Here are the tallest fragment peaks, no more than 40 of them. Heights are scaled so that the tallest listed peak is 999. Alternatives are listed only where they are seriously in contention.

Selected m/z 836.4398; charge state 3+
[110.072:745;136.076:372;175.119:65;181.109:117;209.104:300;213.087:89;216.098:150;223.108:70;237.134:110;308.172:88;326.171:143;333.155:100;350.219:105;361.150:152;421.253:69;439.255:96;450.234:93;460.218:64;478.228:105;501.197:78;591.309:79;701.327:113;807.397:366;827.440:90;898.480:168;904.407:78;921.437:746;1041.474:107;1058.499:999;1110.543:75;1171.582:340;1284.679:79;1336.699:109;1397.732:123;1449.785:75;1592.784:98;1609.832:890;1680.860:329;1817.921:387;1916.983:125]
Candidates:
#1 GASYVLVHAPDLLLHNGSTQTGTR (very strong, 99%)
Formula: C109H175N33O35; Monoisotopic mass: 2506.2928 Da; Precursor error: +1.9 ppm; Explained intensity: 96%; Order not shown by the fragments: G1-S3, Y4-V5, P10-D11, G17-T23
Marked peaks:
  110.072 imm(H)
  136.076 imm(Y)
  175.119 y1
  181.109 int(HA-28)
  209.104 int(HA)
  213.087 int(PD)
  216.098 b3
  237.134 int(VH)
  308.172 int(VHA)
  326.171 int(PDL)
  350.219 int(LVH)
  361.150 b4-18
  421.253 int(LVHA)
  439.255 int(PDLL)
  450.234 a5
  460.218 b5-18
  478.228 b5
  591.309 b6
  807.397 y8
  827.440 b8
  898.480 b9
  904.407 y9-17
  921.437 y9
  1041.474 y10-17
  1058.499 y10
  1110.543 b11
  1171.582 y11
  1284.679 y12
  1336.699 b13
  1397.732 y13
  1449.785 b14
  1592.784 y15-17
  1609.832 y15
  1680.860 y16
  1817.921 y17
  1916.983 y18

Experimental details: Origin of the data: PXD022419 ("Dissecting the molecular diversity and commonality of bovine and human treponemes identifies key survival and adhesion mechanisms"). Proteins were proteolysed with trypsin. Spectrometer: Q Exactive.